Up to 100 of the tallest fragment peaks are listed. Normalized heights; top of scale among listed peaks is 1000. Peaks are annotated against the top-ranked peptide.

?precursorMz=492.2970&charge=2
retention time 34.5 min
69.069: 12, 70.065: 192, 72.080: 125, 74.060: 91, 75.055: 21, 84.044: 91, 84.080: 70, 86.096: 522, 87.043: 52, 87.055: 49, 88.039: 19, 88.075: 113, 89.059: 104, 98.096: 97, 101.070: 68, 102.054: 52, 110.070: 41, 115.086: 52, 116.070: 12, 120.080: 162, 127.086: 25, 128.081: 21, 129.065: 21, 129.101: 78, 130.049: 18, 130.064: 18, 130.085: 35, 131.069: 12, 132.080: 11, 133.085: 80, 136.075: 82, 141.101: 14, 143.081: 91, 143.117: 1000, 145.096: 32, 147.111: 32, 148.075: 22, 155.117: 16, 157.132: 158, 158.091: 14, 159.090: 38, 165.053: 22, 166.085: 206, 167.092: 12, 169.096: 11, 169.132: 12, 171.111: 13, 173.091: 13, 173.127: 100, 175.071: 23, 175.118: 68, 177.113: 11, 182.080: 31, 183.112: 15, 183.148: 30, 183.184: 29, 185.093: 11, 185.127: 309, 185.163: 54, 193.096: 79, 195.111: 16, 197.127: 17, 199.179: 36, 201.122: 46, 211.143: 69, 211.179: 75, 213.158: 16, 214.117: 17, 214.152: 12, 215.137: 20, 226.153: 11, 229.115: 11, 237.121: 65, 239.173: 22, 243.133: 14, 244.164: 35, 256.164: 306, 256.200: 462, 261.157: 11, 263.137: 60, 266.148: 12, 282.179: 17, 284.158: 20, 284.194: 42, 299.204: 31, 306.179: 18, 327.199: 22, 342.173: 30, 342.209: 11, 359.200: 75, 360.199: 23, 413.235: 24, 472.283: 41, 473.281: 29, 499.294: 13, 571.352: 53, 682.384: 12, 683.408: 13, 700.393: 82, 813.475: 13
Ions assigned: Imm-P (70.065), Imm-V (72.080), Imm-E-H2O (84.044), Imm-L/I (86.096), Imm-E (102.054), a1+ (143.117), y1-NH3+ (158.091), b1+ (171.111), y1+ (175.118), int(IP-CO) (183.148), int(VI-CO) (185.163), int(EV-CO) (201.122), int(IP) (211.143), int(VI) (213.158), int(LE-CO) (215.137), int(EV) (229.115), int(LE) (243.133), a2+ (256.200), b2+ (284.194), y3-NH3+ (342.173), y3+ (359.200), b3+ (413.235), y4+ (472.283), y5+ (571.352), y6-H2O+ (682.384), y6+ (700.393), y7+ (813.475)
Rank 1: [+57.0215]-LLEVIPSR
Confidence: likely, 75%
Also possible: something else - unlikely, 25%

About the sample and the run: The peptides come from proteins digested with trypsin. Fragmentation was done with HCD.